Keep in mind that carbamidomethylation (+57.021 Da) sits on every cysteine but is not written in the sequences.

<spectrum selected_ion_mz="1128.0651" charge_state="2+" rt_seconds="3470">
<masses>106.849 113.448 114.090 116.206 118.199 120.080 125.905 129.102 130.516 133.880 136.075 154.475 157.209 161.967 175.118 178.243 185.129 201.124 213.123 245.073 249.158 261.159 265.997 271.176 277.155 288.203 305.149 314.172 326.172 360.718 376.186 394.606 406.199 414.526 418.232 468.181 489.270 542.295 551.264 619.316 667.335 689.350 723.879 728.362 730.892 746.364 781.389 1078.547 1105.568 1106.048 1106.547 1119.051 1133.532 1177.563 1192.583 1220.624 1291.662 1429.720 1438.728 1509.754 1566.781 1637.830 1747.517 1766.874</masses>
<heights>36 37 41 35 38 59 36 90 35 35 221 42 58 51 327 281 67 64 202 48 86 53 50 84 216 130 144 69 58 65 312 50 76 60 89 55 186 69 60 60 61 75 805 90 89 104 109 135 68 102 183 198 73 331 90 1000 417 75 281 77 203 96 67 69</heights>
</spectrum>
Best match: [Acetyl]-GIYLEAGAFAPGSYASLQEIR - high
Elemental formula: C103H155N25O32
Monoisotopic mass: 2254.1270 Da
Precursor error: -5.0 ppm
Share of listed intensity explained: 59%
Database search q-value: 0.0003
From protein: Signal peptide peptidase SppA (sppA, A0A2A6EEE4)
Organism: Prevotella intermedia
Neutral mass: 2254.116 Da
Residues whose order the peaks leave open: P11-E19
Ion assignments:
- 175.118: y(1)
- 288.203: y(2)
- 1220.624: y(11)
- 1291.662: y(12)
- 1438.728: y(13)
- 1509.754: y(14)
- 1566.781: y(15)
- 1637.830: y(16)
- 1766.874: y(17)
- 1078.547: y(20)^2+
- 213.123: b(2)
- 376.186: b(3)
- 489.270: b(4)
- 689.350: b(6)
- 746.364: b(7)
- 271.176: y(2)-NH3
- 1105.568: y(10)-H2O
- 1106.547: y(10)-NH3
- 728.362: b(7)-H2O
- 185.129: a(2)
- 1119.051: precursor-H2O^2+
- 201.124: int(SL)
- 249.158: int(IY-CO)
- 277.155: int(IY)
- 314.172: int(LEA)
- 406.199: int(YLE)
- 120.080: imm. F
- 136.075: imm. Y

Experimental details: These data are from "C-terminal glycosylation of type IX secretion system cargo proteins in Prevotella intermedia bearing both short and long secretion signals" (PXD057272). The material is from Prevotella intermedia ATCC 25611 = DSM 20706. Conditions of this sample: strain: ATCC 25611; medium: brain-heart infusion and tryptic soy broth with hemin, vitamin K and cysteine; time: 24 h growth. Protein cleavage by trypsin. Data acquired on Orbitrap Fusion Lumos.